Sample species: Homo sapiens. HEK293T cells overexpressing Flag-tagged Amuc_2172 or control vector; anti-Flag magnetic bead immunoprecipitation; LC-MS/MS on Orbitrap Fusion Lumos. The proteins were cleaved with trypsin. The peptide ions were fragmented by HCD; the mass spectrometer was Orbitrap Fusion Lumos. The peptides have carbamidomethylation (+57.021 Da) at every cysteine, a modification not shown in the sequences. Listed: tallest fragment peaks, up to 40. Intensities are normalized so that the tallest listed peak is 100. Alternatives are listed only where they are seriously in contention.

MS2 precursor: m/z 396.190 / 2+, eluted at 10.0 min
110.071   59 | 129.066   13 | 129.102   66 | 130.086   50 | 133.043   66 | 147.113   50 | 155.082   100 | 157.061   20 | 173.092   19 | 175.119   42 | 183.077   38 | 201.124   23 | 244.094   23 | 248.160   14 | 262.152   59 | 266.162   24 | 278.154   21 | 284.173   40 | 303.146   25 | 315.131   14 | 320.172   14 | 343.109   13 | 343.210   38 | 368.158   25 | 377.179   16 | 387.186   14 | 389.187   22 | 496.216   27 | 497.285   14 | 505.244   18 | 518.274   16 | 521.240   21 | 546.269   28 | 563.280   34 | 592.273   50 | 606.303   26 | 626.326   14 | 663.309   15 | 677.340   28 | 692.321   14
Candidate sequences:
#1 QAADQMK, almost certain, 99%
Chemical formula: C31H54N10O12S
Calculated mass: 790.3643 Da
Taxon: Homo sapiens
Neutral mass: 790.365 Da
Order not fixed by the main ion series: D4-Q5
Peaks accounted for:
* 129.10 = y1-H2O
* 130.09 = y1-NH3
* 147.11 = y1
* 183.08 = b2-NH3
* 278.15 = y2
* 315.13 = int ADQ
* 368.16 = b4-H2O
* 387.19 = p-H2O 2+
* 389.19 = y3-NH3
* 496.22 = b5-H2O
* 521.24 = y4
* 592.27 = y5
* 663.31 = y6